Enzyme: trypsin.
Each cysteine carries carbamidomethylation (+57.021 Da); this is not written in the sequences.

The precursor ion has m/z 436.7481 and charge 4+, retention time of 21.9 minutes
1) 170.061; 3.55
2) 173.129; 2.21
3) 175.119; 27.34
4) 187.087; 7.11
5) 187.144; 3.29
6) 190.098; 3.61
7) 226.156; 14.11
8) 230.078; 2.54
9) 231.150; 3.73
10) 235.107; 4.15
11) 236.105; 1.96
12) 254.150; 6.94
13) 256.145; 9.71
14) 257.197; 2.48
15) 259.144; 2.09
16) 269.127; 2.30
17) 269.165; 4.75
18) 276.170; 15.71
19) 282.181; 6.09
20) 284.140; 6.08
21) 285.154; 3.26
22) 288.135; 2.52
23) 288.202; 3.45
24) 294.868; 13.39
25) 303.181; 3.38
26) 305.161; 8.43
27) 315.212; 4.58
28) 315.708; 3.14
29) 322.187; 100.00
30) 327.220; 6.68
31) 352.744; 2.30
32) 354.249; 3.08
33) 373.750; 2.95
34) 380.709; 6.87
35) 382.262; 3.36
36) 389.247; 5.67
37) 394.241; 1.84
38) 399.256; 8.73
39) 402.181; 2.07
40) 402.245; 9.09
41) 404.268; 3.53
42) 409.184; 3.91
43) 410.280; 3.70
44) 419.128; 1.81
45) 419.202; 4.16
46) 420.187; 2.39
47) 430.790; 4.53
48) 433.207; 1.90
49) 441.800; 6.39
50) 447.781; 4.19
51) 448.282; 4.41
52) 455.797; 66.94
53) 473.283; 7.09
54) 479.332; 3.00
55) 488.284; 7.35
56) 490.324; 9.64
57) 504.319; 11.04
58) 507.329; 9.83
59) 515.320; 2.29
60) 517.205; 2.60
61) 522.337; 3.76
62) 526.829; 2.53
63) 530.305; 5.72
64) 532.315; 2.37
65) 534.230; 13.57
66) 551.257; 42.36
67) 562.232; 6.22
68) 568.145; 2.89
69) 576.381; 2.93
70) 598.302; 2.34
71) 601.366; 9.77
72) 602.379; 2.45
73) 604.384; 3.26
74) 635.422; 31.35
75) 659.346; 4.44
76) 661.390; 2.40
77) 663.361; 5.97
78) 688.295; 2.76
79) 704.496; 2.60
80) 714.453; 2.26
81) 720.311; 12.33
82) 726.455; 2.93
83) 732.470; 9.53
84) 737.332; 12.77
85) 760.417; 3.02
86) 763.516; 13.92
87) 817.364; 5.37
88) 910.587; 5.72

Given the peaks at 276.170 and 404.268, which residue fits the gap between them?
A difference of 128.098 is observed; it matches lysine (K), residue mass 128.095.

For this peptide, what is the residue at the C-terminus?
R, arginine.

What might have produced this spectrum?
FKKPKPALPWNDFR (firm)

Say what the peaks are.
175.119 = y1, 226.156 = int KP, 230.078 = int ND, 256.145 = int PW-CO, 257.197 = int KK, 259.144 = b2-NH3, 276.170 = b2, 282.181 = int PAL, 284.140 = int PW, 305.161 = y2-NH3, 315.212 = b5++, 322.187 = y2, 354.249 = int KKP, 399.256 = b7++, 404.268 = b3, 409.184 = y6-NH3++, 419.202 = y3-H2O, 420.187 = y3-NH3, 455.797 = b8++, 504.319 = b9++, 507.329 = int PKPAL, 534.230 = y4-NH3, 551.257 = y4, 604.384 = int PKPALP, 720.311 = y5-NH3, 737.332 = y5, 817.364 = y6-NH3, 910.587 = b8